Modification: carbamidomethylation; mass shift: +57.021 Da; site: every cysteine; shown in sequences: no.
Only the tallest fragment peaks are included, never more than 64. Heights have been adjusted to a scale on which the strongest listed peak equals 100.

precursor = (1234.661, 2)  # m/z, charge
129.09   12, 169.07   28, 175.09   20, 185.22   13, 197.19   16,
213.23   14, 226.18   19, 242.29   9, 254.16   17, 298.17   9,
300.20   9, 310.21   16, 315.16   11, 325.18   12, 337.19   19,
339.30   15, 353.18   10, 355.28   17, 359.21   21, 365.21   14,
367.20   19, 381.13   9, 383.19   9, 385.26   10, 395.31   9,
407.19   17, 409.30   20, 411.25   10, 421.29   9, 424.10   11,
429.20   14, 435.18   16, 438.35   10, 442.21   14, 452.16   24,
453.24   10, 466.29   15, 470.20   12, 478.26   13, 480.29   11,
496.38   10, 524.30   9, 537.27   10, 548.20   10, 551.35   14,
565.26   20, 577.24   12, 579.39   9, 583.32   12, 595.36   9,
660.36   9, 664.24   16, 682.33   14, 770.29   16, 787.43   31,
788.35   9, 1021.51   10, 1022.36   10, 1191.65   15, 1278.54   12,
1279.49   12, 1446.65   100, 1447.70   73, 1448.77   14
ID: VSEGPVLVLQPASGLSFPAMEALR - 90%
Theoretical neutral mass: 2467.3145 Da | Share of listed intensity explained: 34% | Cleavages seen: 9 of 23 | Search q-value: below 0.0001 | Protein match: Sodium-independent sulfate anion transporter (SLC26A11, Q86WA9) | Protein positions: 475-498 | Precursor neutral mass: 2467.307 Da | Order not fixed by the main ion series: V1-P5, V6-L7, V8-Q10, P11-A12, G14-L15, S16-F17, P18-E21, A22-L23
Peak identities: b2-H2O (169.07), y1 (175.09), b3-H2O (298.17), y3 (359.21), a5 (442.21), b5-H2O (452.16), b5 (470.20), b6-H2O (551.35), b7-H2O (664.24), b7 (682.33), y7 (787.43), y7 isotope (788.35), y9 (1021.51), y11 (1191.65), y12 (1278.54), y14 (1446.65)

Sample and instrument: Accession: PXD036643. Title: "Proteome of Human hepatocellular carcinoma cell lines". Species of origin: Homo sapiens. Sample details: run type: fraction series; strain: HCCLM3; material: cultured cells; health: hepatocellular carcinoma; medium: DMEM with 10% fetal bovine serum; extract: whole-cell lysate tryptic peptides, high-pH reversed-phase fractionated; fraction: 1. Digestion protease: trypsin. Peptides were fragmented with HCD and the spectra were recorded on Q Exactive HF. Fragment tolerance: 0.5 m/z.